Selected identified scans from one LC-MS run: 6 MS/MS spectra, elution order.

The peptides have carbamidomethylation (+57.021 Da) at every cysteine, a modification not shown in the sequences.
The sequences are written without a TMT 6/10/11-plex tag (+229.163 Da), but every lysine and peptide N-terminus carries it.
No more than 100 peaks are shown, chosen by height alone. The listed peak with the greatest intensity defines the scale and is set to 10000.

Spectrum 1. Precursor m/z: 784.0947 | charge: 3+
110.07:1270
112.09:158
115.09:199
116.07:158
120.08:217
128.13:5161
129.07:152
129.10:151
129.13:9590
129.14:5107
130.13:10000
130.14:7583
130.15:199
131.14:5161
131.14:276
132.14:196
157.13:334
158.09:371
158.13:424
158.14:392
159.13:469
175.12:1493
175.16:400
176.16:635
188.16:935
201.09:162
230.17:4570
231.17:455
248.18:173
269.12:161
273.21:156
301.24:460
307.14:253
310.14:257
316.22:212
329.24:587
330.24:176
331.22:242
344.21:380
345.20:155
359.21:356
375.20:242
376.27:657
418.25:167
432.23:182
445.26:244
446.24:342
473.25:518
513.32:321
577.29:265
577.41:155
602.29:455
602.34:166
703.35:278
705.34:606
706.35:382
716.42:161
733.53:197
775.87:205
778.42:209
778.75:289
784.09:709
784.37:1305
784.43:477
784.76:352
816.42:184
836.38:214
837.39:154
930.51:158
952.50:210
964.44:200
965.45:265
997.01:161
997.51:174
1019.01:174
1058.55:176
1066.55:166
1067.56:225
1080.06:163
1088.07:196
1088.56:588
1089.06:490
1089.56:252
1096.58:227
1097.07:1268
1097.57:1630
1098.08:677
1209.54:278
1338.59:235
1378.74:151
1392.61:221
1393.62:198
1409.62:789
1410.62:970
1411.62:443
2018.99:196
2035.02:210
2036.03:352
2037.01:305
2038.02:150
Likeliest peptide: NEETLREEEEEKK
Estimated probability: 0.90
Next best: none
Explained peaks:
ion	m/z
immonium R-NH3	112.09
tag reporter	128.13
tag reporter	129.13
tag reporter	129.14
tag reporter	130.13
tag reporter	130.14
tag reporter	130.15
tag reporter	131.14
tag reporter	131.14
tag reporter isotope	132.14
cleaved tag	230.17
cleaved tag isotope	231.17
a1+	316.22
b1+	344.21
y1+	376.27
a2+	445.26
b2+	473.25
b3+	602.29
b4+	703.35
y2+	733.53
precursor-NH3+++	778.42
precursor-NH3+++ isotope	778.75
precursor+++	784.09
precursor+++ isotope	784.43
b5+	816.42
y11-H2O++	930.51
y7+	1378.74

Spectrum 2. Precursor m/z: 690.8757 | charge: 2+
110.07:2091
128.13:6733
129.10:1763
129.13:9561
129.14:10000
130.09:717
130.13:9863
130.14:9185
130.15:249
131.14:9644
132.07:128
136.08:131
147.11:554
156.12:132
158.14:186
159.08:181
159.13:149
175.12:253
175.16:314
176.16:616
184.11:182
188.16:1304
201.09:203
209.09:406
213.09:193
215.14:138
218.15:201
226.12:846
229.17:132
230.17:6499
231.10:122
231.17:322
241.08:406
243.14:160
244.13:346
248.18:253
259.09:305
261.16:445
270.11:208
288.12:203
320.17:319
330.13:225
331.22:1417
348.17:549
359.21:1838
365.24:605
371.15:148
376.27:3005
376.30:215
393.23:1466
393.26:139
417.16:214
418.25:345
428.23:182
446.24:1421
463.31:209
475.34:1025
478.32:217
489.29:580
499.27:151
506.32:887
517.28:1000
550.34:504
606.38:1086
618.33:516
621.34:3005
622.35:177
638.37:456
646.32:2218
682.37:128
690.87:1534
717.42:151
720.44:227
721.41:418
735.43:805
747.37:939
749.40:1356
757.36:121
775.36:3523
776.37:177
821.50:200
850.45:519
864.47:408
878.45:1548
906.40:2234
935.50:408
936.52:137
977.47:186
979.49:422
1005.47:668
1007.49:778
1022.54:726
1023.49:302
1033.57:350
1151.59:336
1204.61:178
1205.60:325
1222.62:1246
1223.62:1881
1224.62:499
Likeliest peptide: ESAEEMVK
Estimated probability: 0.99
Next best: none
Explained peaks:
ion	m/z
tag reporter	128.13
tag reporter	129.13
tag reporter	129.14
tag reporter	130.13
tag reporter	130.14
tag reporter	130.15
tag reporter	131.14
cleaved tag	230.17
cleaved tag isotope	231.17
int. SAE-H2O	270.11
int. SAE	288.12
int. AEE	330.13
a1+	331.22
b1+	359.21
y1+	376.27
int. SAEE	417.16
a2+	418.25
b2-H2O+	428.23
b2+	446.24
y2+	475.34
a3+	489.29
b3-H2O+	499.27
b3+	517.28
y3+	606.38
a4+	618.33
b4+	646.32
precursor++	690.87
y4-H2O+	717.42
y4+	735.43
a5+	747.37
b5-H2O+	757.36
b5+	775.36
b5+ isotope	776.37
y5+	864.47
b6+	906.40
y6+	935.50
y6+ isotope	936.52
a7+	977.47
b7+	1005.47
y7+	1022.54

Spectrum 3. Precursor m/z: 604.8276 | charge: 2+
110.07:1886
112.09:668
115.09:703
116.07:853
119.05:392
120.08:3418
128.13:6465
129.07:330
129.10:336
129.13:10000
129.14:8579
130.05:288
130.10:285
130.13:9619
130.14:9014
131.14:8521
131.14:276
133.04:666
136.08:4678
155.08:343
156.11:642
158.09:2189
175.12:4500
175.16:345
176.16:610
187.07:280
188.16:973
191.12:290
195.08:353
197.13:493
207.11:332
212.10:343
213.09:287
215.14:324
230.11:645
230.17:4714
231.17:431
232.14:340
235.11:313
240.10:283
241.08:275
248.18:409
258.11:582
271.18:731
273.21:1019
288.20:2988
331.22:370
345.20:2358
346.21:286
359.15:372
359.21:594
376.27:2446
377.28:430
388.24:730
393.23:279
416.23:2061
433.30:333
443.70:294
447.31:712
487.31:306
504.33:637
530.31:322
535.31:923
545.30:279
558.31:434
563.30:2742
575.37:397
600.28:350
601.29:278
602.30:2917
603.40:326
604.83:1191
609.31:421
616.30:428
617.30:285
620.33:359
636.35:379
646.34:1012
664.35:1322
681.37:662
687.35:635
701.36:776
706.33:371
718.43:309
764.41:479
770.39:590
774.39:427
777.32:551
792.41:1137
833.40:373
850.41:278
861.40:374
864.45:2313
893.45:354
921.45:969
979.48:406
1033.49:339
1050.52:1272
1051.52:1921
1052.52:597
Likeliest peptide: DAFTQELR
Estimated probability: 0.99
Next best: none
Explained peaks:
ion	m/z
immonium R-NH3	112.09
immonium F	120.08
tag reporter	128.13
tag reporter	129.13
tag reporter	129.14
tag reporter	130.13
tag reporter	130.14
tag reporter	131.14
tag reporter	131.14
y1-NH3+	158.09
y1+	175.12
cleaved tag	230.17
cleaved tag isotope	231.17
y2-NH3+	271.18
y2+	288.20
b1+	345.20
int. TQE	359.15
a2+	388.24
b2+	416.23
a3+	535.31
y4+	545.30
b3+	563.30
precursor++	604.83
a4+	636.35
b4+	664.35
a5+	764.41
b5-H2O+	774.39
b5+	792.41
y7+	864.45
a6+	893.45
b6+	921.45

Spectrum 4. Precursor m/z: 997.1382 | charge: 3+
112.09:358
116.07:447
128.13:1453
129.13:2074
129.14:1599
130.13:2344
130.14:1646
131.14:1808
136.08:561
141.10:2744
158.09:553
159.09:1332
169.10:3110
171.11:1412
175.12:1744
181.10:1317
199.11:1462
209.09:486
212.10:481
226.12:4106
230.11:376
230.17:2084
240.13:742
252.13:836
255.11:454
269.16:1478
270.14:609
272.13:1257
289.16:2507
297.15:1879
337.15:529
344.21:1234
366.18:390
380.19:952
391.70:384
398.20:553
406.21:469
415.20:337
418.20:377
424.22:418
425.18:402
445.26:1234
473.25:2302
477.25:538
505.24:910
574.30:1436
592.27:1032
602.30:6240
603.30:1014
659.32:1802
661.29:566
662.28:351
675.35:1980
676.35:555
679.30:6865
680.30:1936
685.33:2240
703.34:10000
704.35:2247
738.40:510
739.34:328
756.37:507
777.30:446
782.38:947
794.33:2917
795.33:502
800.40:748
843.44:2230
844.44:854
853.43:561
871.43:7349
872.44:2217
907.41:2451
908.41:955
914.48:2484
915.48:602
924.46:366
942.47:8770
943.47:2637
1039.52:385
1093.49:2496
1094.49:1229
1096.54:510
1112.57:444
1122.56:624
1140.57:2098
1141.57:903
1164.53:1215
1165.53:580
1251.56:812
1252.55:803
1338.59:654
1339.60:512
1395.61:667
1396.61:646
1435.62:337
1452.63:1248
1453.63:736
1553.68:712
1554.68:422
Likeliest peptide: NEETPAAPTPAGATGGSSAWLDSSSENR
Estimated probability: 0.99
Next best: none
Explained peaks:
ion	m/z
immonium R-NH3	112.09
tag reporter	128.13
tag reporter	129.13
tag reporter	129.14
tag reporter	130.13
tag reporter	130.14
tag reporter	131.14
int. PA-CO	141.10
y1-NH3+	158.09
immonium W	159.09
int. PA	169.10
int. TP-CO	171.11
y1+	175.12
int. TP-H2O	181.10
int. TP	199.11
int. GAT-H2O	212.10
int. PAG	226.12
int. GAT	230.11
cleaved tag	230.17
int. PAA	240.13
int. TPA-H2O	252.13
int. TPA	270.14
y2-NH3+	272.13
y2+	289.16
int. PAGA	297.15
b1+	344.21
int. PAGAT	398.20
int. WLD	415.20
y3+	418.20
int. PTPAG	424.22
a2+	445.26
b2+	473.25
y4+	505.24
a3+	574.30
y5+	592.27
b3+	602.30
b3+ isotope	603.30
y6-H2O+	661.29
y6-NH3+	662.28
a4+	675.35
a4+ isotope	676.35
y6+	679.30
y6+ isotope	680.30
b4-H2O+	685.33
b4+	703.34
b4+ isotope	704.35
y7-NH3+	777.30
b5-H2O+	782.38
y7+	794.33
y7+ isotope	795.33
b5+	800.40
a6+	843.44
a6+ isotope	844.44
b6-H2O+	853.43
b6+	871.43
b6+ isotope	872.44
y8+	907.41
y8+ isotope	908.41
a7+	914.48
a7+ isotope	915.48
b7-H2O+	924.46
b7+	942.47
b7+ isotope	943.47
b8+	1039.52
y9+	1093.49
y9+ isotope	1094.49
a9+	1112.57
b9-H2O+	1122.56
b9+	1140.57
b9+ isotope	1141.57
y10+	1164.53
y10+ isotope	1165.53
y11+	1251.56
y11+ isotope	1252.55
y12+	1338.59
y12+ isotope	1339.60
y13+	1395.61
y13+ isotope	1396.61
y14+	1452.63
y14+ isotope	1453.63
y15+	1553.68
y15+ isotope	1554.68

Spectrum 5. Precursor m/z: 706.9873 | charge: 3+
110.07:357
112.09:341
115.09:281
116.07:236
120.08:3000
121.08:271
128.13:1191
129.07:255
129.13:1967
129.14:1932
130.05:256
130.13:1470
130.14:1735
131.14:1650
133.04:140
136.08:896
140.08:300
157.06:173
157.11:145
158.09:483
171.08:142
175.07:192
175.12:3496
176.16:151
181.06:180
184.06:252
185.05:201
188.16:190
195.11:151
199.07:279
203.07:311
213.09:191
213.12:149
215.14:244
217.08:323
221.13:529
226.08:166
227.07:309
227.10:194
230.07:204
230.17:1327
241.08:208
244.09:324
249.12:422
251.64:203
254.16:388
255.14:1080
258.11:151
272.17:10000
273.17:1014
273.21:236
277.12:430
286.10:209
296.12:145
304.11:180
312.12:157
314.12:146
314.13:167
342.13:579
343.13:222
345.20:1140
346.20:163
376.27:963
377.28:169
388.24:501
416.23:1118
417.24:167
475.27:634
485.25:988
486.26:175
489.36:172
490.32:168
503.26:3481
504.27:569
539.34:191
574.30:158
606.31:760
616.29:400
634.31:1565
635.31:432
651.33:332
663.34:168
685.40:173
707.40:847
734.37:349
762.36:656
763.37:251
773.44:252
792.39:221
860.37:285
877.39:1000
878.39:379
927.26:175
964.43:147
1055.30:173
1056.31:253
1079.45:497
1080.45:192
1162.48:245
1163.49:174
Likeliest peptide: DASMQDSDTFEIYDPR
Estimated probability: 0.99
Next best: none
Explained peaks:
ion	m/z
immonium R-NH3	112.09
immonium F	120.08
immonium F isotope	121.08
tag reporter	128.13
tag reporter	129.13
tag reporter	129.14
tag reporter	130.13
tag reporter	130.14
tag reporter	131.14
immonium Y	136.08
y1-H2O+	157.11
y1-NH3+	158.09
int. DS-CO	175.07
y1+	175.12
int. DS-H2O	185.05
int. DT-H2O	199.07
int. DS	203.07
int. DP	213.09
int. DT	217.08
int. TF-CO	221.13
cleaved tag	230.17
int. QD	244.09
int. TF	249.12
y2-H2O+	254.16
y2-NH3+	255.14
y2+	272.17
y2+ isotope	273.17
int. FE	277.12
int. SDT-H2O	286.10
int. SDT	304.11
b1+	345.20
b1+ isotope	346.20
a2+	388.24
b2+	416.23
b2+ isotope	417.24
a3+	475.27
b3-H2O+	485.25
b3-H2O+ isotope	486.26
b3+	503.26
b3+ isotope	504.27
a4+	606.31
b4-H2O+	616.29
b4+	634.31
b4+ isotope	635.31
y5+	663.34
a5+	734.37
b5+	762.36
b5+ isotope	763.37
y6+	792.39
b6-NH3+	860.37
b6+	877.39
b6+ isotope	878.39
b7+	964.43
b8+	1079.45
b8+ isotope	1080.45
b9-H2O+	1162.48
b9-H2O+ isotope	1163.49

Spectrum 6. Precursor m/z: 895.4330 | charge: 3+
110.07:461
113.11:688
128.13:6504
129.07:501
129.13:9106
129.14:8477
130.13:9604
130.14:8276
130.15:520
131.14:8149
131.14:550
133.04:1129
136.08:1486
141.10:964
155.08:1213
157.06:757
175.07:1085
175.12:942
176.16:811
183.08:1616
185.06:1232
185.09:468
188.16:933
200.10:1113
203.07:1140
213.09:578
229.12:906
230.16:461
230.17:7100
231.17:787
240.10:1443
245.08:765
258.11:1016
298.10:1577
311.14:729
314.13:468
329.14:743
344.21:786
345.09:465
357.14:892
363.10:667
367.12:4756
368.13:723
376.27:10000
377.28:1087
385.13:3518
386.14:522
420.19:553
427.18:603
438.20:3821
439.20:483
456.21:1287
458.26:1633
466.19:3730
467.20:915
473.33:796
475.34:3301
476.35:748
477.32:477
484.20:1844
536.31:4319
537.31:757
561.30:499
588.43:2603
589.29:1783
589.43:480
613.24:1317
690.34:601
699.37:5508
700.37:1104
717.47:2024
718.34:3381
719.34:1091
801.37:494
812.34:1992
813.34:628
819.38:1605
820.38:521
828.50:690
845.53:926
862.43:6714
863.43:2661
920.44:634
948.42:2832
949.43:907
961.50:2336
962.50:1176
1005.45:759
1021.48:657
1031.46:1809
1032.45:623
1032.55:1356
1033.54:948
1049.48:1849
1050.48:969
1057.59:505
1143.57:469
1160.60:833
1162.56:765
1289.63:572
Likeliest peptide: NNMETETLCSDEDAQELVK
Estimated probability: 0.99
Next best: none
Explained peaks:
ion	m/z
tag reporter	128.13
tag reporter	129.13
tag reporter	129.14
tag reporter	130.13
tag reporter	130.14
tag reporter	130.15
tag reporter	131.14
tag reporter	131.14
immonium C(cam)	133.04
cleaved tag	230.17
cleaved tag isotope	231.17
int. AQE-H2O	311.14
int. AQE	329.14
b1+	344.21
int. CSD-H2O	345.09
int. CSD	363.10
y1+	376.27
y1+ isotope	377.28
b2+	458.26
y2+	475.34
y2+ isotope	476.35
a3+	561.30
y3+	588.43
b3+	589.29
y3+ isotope	589.43
a4+	690.34
y4+	717.47
b4+	718.34
b4+ isotope	719.34
b5-H2O+	801.37
b5+	819.38
b5+ isotope	820.38
y5-NH3+	828.50
y5+	845.53
a6+	920.44
b6+	948.42
b6+ isotope	949.43
a7+	1021.48
b7-H2O+	1031.46
b7-NH3+	1032.45
b7+	1049.48
b7+ isotope	1050.48
b8+	1162.56

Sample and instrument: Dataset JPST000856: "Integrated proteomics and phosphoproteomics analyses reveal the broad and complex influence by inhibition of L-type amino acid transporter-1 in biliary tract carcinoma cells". Sample organism: Homo sapiens. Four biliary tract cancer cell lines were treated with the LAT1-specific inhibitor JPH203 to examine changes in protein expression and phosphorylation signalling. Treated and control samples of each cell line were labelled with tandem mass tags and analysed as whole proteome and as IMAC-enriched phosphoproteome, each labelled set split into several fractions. The sample: strain: KKU-100; material: biliary tract cancer cells; extract: whole proteome. Digestion protease: trypsin. Data were collected on Q Exactive.